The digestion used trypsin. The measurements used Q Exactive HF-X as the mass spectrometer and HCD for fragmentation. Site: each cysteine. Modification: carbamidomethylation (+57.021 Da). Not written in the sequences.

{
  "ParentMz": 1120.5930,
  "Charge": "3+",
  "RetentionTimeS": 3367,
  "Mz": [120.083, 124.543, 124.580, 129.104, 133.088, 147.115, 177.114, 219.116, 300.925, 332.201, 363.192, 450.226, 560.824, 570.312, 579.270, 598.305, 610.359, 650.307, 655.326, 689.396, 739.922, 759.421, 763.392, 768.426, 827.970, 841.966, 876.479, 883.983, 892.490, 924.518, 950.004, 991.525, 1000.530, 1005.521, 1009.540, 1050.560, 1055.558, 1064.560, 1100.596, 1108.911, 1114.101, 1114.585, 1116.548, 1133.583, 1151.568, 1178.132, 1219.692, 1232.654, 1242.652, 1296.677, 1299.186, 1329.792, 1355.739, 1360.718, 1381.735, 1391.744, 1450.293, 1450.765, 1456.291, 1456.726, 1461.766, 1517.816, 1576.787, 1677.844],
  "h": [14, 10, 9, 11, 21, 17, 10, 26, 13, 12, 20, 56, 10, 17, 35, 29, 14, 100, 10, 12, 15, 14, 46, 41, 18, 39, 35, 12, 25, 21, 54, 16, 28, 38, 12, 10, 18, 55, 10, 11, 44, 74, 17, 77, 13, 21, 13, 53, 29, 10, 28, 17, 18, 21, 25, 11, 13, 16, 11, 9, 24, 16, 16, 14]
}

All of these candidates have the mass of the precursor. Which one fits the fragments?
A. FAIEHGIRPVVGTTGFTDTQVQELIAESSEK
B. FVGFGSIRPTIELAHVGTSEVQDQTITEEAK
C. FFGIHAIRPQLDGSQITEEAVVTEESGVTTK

The answer is A.

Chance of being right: 99%
Ion assignments: 147.12 (y1 +K); 363.19 (y3 +SE); 450.23 (y4 +S); 579.27 (y5 +E); 650.31 (y6 +A); 763.39 (y7 +I); 876.48 (y8 +L); 1005.52 (y9 +E); 1133.58 (y10 +Q); 1232.65 (y11 +V); 1360.72 (y12 +Q); 1461.77 (y13 +T); 1576.79 (y14 +D); 1677.84 (y15 +T); 1296.68 (y24(2+)); 1381.74 (y26(2+) +GI); 219.12 (b2 +FA); 332.20 (b3 +I); 598.31 (b5 +EH); 655.33 (b6 +G); 924.52 (b8 +IR); 560.82 (b10(2+) +PV); 610.36 (b11(2+) +V); 689.40 (b13(2+) +GT); 739.92 (b14(2+) +T); 768.43 (b15(2+) +G); 841.97 (b16(2+) +F); 892.49 (b17(2+) +T); 950.00 (b18(2+) +D); 1000.53 (b19(2+) +T); 1064.56 (b20(2+) +Q); 1114.10 (b21(2+) +V); 1178.13 (b22(2+) +Q); 1242.65 (b23(2+) +E); 1299.19 (b24(2+) +L); 1355.74 (b25(2+) +I); 129.10 (y1-H2O); 1116.55 (y10-NH3); 759.42 (b15-H2O(2+)); 883.98 (b17-NH3(2+)); 991.53 (b19-H2O(2+)); 1055.56 (b20-H2O(2+)); 570.31 (a5); 1114.59 (precursor-H2O(3+)); 120.08 (imm. F)